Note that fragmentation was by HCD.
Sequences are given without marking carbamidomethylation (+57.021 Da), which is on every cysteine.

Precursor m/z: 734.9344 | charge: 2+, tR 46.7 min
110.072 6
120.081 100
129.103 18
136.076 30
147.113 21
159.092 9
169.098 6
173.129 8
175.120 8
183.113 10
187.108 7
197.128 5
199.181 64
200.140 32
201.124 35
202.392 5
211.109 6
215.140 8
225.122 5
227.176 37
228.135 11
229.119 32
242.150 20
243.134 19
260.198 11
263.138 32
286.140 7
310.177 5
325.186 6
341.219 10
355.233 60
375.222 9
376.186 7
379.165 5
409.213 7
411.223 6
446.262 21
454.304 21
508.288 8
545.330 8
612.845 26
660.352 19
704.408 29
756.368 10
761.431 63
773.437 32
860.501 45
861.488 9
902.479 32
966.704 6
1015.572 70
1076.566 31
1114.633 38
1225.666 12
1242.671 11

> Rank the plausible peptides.
1. LIQVLELDVADIK | very strong, 99%

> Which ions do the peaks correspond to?
129.103 (y1-H2O+); 147.113 (y1+); 199.181 (a2+); 200.140 (internal QV-CO); 201.124 (internal LD-CO); 215.140 (internal LE-CO); 225.122 (internal LE-H2O); 227.176 (b2+); 228.135 (internal QV); 229.119 (internal LD); 242.150 (internal IQ); 243.134 (internal LE); 260.198 (y2+); 286.140 (internal DVA); 341.219 (internal IQV); 355.233 (b3+); 375.222 (y3+); 446.262 (y4+); 454.304 (b4+); 508.288 (y9++); 545.330 (y5+); 612.845 (y11-H2O++); 660.352 (y6+); 773.437 (y7+); 902.479 (y8+); 1015.572 (y9+); 1114.633 (y10+); 1225.666 (y11-NH3+); 1242.671 (y11+)

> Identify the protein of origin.
TELO2-interacting protein 1 homolog (TTI1, O43156), residues 432 to 444.